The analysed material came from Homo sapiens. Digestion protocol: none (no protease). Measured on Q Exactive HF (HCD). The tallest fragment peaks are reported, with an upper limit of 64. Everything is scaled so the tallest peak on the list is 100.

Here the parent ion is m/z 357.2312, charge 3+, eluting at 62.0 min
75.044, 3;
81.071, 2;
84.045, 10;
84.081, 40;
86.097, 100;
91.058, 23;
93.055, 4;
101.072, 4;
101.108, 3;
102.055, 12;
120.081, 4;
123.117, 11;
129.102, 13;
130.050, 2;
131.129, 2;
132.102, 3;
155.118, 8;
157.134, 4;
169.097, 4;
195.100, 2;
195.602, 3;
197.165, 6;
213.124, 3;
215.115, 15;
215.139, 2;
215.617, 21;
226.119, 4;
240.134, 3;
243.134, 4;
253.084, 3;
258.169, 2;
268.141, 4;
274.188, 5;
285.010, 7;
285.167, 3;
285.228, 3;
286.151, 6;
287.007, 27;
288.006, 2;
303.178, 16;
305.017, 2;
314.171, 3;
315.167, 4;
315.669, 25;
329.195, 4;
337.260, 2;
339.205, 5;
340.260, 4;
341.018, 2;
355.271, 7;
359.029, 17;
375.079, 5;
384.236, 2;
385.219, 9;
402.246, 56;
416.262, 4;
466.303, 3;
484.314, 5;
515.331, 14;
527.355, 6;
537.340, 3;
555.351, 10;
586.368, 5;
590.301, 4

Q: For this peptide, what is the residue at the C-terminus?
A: Valine, symbol V.

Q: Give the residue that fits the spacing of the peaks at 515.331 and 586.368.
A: The spacing of 71.037 matches alanine (A), whose residue mass is 71.037.

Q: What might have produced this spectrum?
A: KILEALQRV
Estimated confidence: 99%
Also possible: nothing close

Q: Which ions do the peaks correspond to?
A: 274.19 y2; 402.25 y3; 515.33 y4; 258.17 y4++; 586.37 y5; 355.27 b3; 484.31 b4; 555.35 b5; 384.24 y3-H2O; 385.22 y3-NH3; 337.26 b3-H2O; 466.30 b4-H2O; 537.34 b5-H2O; 101.11 a1; 527.36 a5; 314.17 internal LEA; 84.05 imm. E-H2O; 84.08 imm. K-NH3; 86.10 imm. L/I; 101.07 imm. Q; 102.06 imm. E

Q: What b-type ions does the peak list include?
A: b3, b4 and b5.

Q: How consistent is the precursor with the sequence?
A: The theoretical m/z is 357.2291, which gives an error of +5.8 ppm.

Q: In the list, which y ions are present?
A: y2, y3, y4 and y5.